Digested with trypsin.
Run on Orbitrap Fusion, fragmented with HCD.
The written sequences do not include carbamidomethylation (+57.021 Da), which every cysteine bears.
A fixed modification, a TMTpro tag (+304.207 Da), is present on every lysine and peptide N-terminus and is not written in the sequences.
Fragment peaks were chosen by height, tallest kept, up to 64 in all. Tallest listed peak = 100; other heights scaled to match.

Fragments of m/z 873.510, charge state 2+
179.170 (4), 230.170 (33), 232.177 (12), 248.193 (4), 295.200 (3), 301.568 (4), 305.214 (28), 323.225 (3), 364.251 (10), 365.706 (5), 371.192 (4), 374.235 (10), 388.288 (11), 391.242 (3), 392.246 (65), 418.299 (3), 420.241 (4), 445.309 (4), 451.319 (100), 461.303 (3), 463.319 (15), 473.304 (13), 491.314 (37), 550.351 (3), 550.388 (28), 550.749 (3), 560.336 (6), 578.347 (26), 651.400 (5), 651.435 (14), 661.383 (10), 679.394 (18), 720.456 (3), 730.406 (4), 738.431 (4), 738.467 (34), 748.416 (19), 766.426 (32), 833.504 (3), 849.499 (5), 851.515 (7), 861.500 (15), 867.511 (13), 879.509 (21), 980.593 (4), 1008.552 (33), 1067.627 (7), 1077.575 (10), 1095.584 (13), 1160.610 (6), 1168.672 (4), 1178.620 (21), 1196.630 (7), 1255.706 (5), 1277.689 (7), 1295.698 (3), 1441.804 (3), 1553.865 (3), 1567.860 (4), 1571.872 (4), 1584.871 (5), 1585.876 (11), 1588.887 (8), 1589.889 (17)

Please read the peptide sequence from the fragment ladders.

The precursor is at m/z 873.510, its charge is 2+, and its neutral mass is 1745.005 Da.

Take water plus a proton (19.018) as the start and read the y series from the C-terminus:
y1 451.319: +432.301 = K(+304.21)
y2 550.388: +99.069 = V
y3 651.435: +101.047 = T
y4 738.467: +87.032 = S
y5 867.511: +129.044 = E
y6 980.593: +113.082 = L/I
y7 1067.627: +87.034 = S
y8 1168.672: +101.045 = T
y9 1255.706: +87.034 = S
Remaining mass between the last y ion and MH+: 490.31 = a gap consistent with S + V, after taking off the terminal +304.21

For the b series, read from the N-terminus and start from a proton (1.007):
b1 392.246: +391.239 = S with the terminal +304.21
b2 491.314: +99.068 = V
b3 578.347: +87.033 = S
b4 679.394: +101.047 = T
b5 766.426: +87.032 = S
b6 879.509: +113.083 = L/I
b7 1008.552: +129.043 = E
b8 1095.584: +87.032 = S
b9 1196.630: +101.046 = T
b10 1295.698: +99.068 = V
From the last b ion up to MH+ less water: 432.30 = K(+304.21)

We match the spectrum to SVSTSLESTVK, calculated mass 1745.007 Da. The mass differences alone cannot distinguish L from I.

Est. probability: 0.99
Matched peaks: y1 +K at 451.319; y2 +V at 550.388; y3 +T at 651.435; y4 +S at 738.467; y5 +E at 867.511; y6 +L at 980.593; y7 +S at 1067.627; y8 +T at 1168.672; y9 +S at 1255.706; b1 +S at 392.246; b2 +V at 491.314; b3 +S at 578.347; b4 +T at 679.394; b5 +S at 766.426; b6 +L at 879.509; b7 +E at 1008.552; b8 +S at 1095.584; b9 +T at 1196.630; b10 +V at 1295.698; y4-H2O at 720.456; y5-H2O at 849.499; b2-H2O at 473.304; b3-H2O at 560.336; b4-H2O at 661.383; b5-H2O at 748.416; b6-H2O at 861.500; b8-H2O at 1077.575; b9-H2O at 1178.620; b10-H2O at 1277.689; a1 at 364.251; a2 at 463.319; a3 at 550.351; a4 at 651.400; a5 at 738.431; a6 at 851.515; whole tag at 305.214